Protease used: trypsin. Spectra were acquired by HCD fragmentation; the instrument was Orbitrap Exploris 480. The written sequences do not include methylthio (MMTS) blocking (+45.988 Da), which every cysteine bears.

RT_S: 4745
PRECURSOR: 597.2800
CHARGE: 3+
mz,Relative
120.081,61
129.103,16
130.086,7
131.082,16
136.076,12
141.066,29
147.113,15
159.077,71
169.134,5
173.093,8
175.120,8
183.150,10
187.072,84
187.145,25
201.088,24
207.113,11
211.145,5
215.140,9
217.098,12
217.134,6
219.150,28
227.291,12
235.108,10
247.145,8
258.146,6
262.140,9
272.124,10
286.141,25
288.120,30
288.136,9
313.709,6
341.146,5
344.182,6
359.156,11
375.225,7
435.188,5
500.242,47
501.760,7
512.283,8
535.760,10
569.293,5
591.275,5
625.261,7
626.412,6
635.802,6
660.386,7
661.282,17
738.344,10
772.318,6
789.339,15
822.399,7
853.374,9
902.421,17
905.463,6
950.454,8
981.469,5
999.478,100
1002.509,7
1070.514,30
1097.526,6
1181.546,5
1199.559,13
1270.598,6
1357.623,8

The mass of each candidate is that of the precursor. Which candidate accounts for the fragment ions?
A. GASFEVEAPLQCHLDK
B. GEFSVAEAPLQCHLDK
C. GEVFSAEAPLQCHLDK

Result: C, GEVFSAEAPLQCHLDK. Count the b and y ions that match: 13 for A, 16 for B and 18 for C.

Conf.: very strong, 99%
Interpreted peaks: 120.081 is imm. F | 129.103 is y(1)-18 | 130.086 is y(1)-17 | 147.113 is y(1) | 159.077 is a(2) | 173.093 is int(AE-28) | 183.150 is int(PL-28) | 187.072 is b(2) | 201.088 is int(AE) | 207.113 is int(FS-28) | 211.145 is int(PL) | 217.098 is int(FS-18) | 219.150 is int(VF-28) | 235.108 is int(FS) | 247.145 is int(VF) | 258.146 is a(3) | 262.140 is y(2) | 272.124 is int(AEA) | 286.141 is b(3) | 288.120 is int(SAE) | 359.156 is int(SAEA) | 375.225 is y(3) | 435.188 is int(FSAE) | 500.242 is y(8)^2 | 512.283 is y(4) | 535.760 is y(9)^2 | 591.275 is b(6) | 625.261 is int(PLQCH) | 635.802 is y(11)^2 | 661.282 is y(5) | 738.344 is int(PLQCHL) | 772.318 is y(6)-17 | 789.339 is y(6) | 902.421 is y(7) | 981.469 is y(8)-18 | 999.478 is y(8) | 1070.514 is y(9) | 1181.546 is y(10)-18 | 1199.559 is y(10) | 1270.598 is y(11) | 1357.623 is y(12)